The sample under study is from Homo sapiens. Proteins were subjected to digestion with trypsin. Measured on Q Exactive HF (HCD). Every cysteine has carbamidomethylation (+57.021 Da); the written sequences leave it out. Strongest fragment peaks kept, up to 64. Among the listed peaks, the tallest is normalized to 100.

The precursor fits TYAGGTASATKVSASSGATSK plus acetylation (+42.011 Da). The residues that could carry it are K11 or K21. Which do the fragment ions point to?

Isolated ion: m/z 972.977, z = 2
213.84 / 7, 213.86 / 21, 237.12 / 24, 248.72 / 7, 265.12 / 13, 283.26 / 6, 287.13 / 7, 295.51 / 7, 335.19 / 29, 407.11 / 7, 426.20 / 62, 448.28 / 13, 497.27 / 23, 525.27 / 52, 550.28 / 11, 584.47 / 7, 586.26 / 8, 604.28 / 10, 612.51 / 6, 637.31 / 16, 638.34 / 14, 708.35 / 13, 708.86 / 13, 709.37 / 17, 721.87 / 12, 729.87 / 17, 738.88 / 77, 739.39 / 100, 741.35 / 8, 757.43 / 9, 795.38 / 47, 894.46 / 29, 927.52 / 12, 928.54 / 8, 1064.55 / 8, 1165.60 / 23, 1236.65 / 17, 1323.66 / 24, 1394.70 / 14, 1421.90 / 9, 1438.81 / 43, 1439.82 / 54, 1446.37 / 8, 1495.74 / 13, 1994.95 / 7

y3 at 335.19, y9 at 795.38 and y10 at 894.46 can be explained by K11 but not by K21. The modification sits at K11, so the peptide is TYAGGTASATK[+42.0106]VSASSGATSK.

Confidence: firm
What each peak is:
mz,ion
335.19,y3
550.28,y6
637.31,y7
708.35,y8
795.38,y9
894.46,y10
1064.55,y11
1165.60,y12
1236.65,y13
1323.66,y14
1394.70,y15
1495.74,y16
265.12,b2
739.39,y16-H2O++
604.28,b7-H2O
237.12,a2
287.13,internal AGGT